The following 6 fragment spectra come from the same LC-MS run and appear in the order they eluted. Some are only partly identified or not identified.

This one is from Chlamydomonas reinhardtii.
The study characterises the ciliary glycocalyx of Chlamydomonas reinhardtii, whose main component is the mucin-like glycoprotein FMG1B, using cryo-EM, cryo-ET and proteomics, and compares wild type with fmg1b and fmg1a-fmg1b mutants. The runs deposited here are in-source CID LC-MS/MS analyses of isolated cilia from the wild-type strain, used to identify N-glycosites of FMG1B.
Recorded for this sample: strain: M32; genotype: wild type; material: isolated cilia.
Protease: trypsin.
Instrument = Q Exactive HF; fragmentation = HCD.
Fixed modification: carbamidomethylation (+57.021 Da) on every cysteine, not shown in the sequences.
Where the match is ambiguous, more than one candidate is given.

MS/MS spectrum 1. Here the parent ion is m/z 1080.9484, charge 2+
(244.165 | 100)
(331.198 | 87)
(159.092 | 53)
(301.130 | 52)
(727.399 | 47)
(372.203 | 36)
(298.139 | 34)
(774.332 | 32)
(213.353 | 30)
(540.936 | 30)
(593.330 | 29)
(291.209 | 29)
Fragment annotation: y2 +PK at 244.165, y3 +S at 331.198, y7 at 727.399, b3 +WGG at 301.130, internal-PEA at 298.139, imm W at 159.092
Top candidate: WGGVEDGDDEDEEPEAVSPK as its M+1 isotope
Confidence: 0.60
Measured neutral mass: 2159.882 Da (M+1 peak)

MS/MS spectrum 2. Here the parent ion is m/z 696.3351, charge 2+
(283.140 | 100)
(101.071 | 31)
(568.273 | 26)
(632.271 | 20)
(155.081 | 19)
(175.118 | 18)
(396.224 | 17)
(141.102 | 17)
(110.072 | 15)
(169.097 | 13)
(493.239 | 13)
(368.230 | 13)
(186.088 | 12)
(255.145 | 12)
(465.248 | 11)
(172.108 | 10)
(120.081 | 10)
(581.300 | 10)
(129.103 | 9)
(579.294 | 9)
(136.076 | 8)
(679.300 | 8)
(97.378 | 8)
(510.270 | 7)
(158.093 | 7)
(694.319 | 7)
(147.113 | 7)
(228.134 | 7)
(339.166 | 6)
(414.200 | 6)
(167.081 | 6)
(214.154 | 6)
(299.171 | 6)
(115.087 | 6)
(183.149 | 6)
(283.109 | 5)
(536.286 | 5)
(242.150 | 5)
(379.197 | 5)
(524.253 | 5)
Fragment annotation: y1 +R at 175.118, y5 at 579.294, y6 +D at 694.319, b2 +PA at 169.097, y1-NH3 at 158.093, a2 at 141.102, imm F at 120.081
Top candidate: PAEGPFVDATTMR
Confidence: 0.80
Measured neutral mass: 1390.656 Da

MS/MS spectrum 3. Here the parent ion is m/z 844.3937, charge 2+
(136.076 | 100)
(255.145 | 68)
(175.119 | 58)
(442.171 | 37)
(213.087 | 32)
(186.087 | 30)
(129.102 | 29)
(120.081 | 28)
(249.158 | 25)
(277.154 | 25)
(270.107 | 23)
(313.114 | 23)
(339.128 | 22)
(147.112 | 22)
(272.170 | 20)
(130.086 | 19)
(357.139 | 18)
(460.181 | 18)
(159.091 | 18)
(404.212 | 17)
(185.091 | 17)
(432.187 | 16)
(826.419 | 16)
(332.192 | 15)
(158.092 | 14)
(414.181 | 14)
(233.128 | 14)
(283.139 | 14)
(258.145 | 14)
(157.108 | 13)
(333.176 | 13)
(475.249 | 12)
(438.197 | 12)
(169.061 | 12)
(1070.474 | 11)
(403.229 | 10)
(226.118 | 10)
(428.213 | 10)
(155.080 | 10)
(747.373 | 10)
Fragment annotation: y1 +K at 147.112, y3 +GQ at 332.192, y4 +A at 403.229, y7 +SWA at 747.373, y1-H2O at 129.102, y1-NH3 at 130.086, y2-NH3 at 258.145, a2 at 233.128, internal-PDG at 270.107, internal-PDGS at 357.139, internal-TGSW at 432.187, imm Y at 136.076, imm W at 159.091
Top candidate: YPDGSVYTGSWAAGQK as its M+1 isotope
Confidence: 0.60
Measured neutral mass: 1686.773 Da (M+1 peak)

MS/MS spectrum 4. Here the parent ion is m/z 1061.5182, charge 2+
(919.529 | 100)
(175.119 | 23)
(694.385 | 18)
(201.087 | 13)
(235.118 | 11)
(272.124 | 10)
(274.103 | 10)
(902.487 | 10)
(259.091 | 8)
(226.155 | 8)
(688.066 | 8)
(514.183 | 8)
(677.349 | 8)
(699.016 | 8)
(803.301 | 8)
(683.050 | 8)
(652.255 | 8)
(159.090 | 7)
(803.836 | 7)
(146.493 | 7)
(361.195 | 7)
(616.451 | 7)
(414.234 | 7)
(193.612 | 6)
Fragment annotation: y1 +R at 175.119, y2 +W at 361.195, y5 +PHV at 694.385, y7 +PK at 919.529, b3 +AAE at 272.124, b8 at 803.301, y5-NH3 at 677.349, y7-NH3 at 902.487, internal-AE at 201.087, internal-PK at 226.155, internal-PH at 235.118, internal-EE at 259.091, internal-ESG at 274.103, imm W at 159.090
Top candidate: AAEESGEEITADPKPHVWR
Confidence: 0.90
Organism: Chlamydomonas reinhardtii | Measured neutral mass: 2121.022 Da

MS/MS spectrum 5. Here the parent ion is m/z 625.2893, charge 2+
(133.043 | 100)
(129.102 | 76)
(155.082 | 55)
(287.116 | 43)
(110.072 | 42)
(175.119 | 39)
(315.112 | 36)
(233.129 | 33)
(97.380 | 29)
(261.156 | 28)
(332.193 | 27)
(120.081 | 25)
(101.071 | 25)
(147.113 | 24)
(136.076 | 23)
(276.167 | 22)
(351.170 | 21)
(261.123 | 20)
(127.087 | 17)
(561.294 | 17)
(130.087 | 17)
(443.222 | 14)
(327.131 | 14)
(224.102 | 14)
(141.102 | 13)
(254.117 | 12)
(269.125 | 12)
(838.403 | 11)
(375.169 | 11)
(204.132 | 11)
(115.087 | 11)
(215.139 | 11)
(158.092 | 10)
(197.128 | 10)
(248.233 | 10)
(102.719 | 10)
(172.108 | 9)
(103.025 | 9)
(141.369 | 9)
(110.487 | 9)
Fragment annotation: y1 +K at 147.113, y2 +G at 204.132, y3 +G at 261.156, y4 +A at 332.193, y6 +TQ at 561.294, y8 +YN at 838.403, b2 +PG at 155.082, b3 +C at 315.112, y1-H2O at 129.102, y1-NH3 at 130.087, y5-NH3 at 443.222, a2 at 127.087, a3 at 287.116, imm Q at 101.071, imm C(cam) at 133.043, imm Y at 136.076
Top candidate: PGCPYNTQAGGK
Confidence: 0.99
Measured neutral mass: 1248.564 Da

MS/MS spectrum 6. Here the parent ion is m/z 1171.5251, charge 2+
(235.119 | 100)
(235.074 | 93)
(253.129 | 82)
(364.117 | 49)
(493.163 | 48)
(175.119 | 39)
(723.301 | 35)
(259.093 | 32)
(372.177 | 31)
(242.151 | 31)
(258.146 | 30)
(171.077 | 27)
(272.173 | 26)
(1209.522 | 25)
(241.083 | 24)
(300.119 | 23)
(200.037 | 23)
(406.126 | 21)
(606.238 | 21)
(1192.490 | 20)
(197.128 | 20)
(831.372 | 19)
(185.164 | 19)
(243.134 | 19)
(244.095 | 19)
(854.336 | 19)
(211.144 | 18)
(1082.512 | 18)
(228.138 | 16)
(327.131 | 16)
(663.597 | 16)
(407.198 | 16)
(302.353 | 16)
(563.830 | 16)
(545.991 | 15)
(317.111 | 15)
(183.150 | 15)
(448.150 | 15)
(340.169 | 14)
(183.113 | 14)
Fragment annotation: y3 +MEK at 407.198, y6 +SDN at 723.301, y7 +M at 854.336, y11 at 1209.522, b2 +SM[Oxidation] at 235.074, b3 +E at 364.117, b4 +E at 493.163, b5 +L at 606.238, y2-H2O at 258.146, y11-NH3 at 1192.490, b2-CH4SO at 171.077, b3-CH4SO at 300.119, internal-GAL at 242.151, internal-DGA at 244.095, internal-SDN at 317.111, internal-EEL at 372.177, internal-M[Oxidation]EE at 406.126, internal-NMSD at 448.150
Top candidate: SM[Oxidation]EELQLGLDGALNMSDNMEK as its M+1 isotope
Confidence: 0.85
Measured neutral mass: 2341.036 Da (M+1 peak)